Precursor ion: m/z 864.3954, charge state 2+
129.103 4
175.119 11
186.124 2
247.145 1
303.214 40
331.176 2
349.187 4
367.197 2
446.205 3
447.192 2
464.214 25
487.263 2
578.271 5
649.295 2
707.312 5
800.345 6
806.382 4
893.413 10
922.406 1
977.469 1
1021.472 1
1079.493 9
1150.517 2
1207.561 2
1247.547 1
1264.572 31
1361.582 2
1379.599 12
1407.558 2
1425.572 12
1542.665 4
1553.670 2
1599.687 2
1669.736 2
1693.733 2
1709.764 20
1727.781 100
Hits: {"KGYN[Deamidated]GQWSVEC[Carbamidomethyl]DKR": "99%"}
Elemental formula: C73H110N22O25S
Precursor error: +1.7 ppm
Cleavages seen: 12 of 13
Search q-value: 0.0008
Protein match: Peptidase A1 domain-containing protein (BJF96_g4159, A0A2J8CLK8)
Residues: 310-323
Neutral mass: 1726.776 Da
Explained peaks:
* 175.12 = y1
* 186.12 = b2
* 303.21 = y2
* 331.18 = b3-H2O
* 349.19 = b3
* 446.21 = b4-H2O
* 447.19 = b4-NH3
* 464.21 = b4
* 578.27 = y4
* 649.30 = b6
* 707.31 = y5
* 800.35 = y13²⁺
* 806.38 = y6
* 893.41 = y7
* 922.41 = b8
* 1021.47 = b9
* 1079.49 = y8
* 1150.52 = b10
* 1207.56 = y9
* 1247.55 = y10-NH3
* 1264.57 = y10
* 1361.58 = y11-H2O
* 1379.60 = y11
* 1407.56 = b12-H2O
* 1425.57 = b12
* 1542.67 = y12
* 1553.67 = b13
* 1599.69 = y13
* 1727.78 = p

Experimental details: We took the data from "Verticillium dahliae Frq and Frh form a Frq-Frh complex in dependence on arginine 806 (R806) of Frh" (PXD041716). In terms of species, the sample is from Verticillium dahliae JR2. Experimental condition: strain: JR2; material: mycelium; medium: simulated xylem medium; time: 2 days; extract: GFP pull-down eluate. Proteolysis: trypsin. Recorded on Q Exactive HF. Charge deconvolution was applied to those fragments whose charge was readable.